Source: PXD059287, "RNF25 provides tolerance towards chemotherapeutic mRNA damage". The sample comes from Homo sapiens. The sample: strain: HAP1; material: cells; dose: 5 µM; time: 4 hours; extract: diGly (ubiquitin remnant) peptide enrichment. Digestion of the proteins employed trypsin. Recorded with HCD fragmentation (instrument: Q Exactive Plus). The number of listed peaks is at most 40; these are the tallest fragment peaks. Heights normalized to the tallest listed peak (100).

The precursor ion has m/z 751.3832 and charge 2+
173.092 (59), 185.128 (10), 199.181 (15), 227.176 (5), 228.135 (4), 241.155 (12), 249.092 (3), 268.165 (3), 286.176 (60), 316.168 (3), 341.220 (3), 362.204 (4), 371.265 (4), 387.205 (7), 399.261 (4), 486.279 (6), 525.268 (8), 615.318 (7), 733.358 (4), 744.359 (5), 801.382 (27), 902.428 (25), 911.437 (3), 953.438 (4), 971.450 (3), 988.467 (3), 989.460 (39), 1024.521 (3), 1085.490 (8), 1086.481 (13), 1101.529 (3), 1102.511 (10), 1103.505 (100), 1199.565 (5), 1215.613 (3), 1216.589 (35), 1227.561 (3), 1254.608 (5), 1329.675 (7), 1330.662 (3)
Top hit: TALINSTGEEVAMR[Label:13C(6)15N(4)]
Estimated probability: 0.99
Alternatives: none found
Molecular formula: C55[13C]6H106N14[15N]4O23S | Intensity explained: 87% | Source protein: Prelamin-A/C (LMNA, P02545) | Species: Homo sapiens | Residues the ladder does not order: T1-A2
Peaks accounted for:
173.092 59 b2
185.128 10 y1
199.181 15 internal-LI-CO
227.176 5 internal-LI
228.135 4 internal-IN
241.155 12 unassigned
249.092 3 unassigned
268.165 3 b3-H2O
286.176 60 b3
316.168 3 y2
341.220 3 internal-LIN
362.204 4 unassigned
371.265 4 a4
387.205 7 y3
399.261 4 b4
486.279 6 y4
525.268 8 unassigned
615.318 7 y5
733.358 4 unassigned
744.359 5 y6
801.382 27 y7
902.428 25 y8
911.437 3 unassigned
953.438 4 unassigned
971.450 3 y9-H2O
988.467 3 unassigned
989.460 39 y9
1024.521 3 unassigned
1085.490 8 y10-H2O
1086.481 13 y10-NH3
1101.529 3 unassigned
1102.511 10 unassigned
1103.505 100 y10
1199.565 5 y11-NH3
1215.613 3 unassigned
1216.589 35 y11
1227.561 3 unassigned
1254.608 5 unassigned
1329.675 7 y12
1330.662 3 unassigned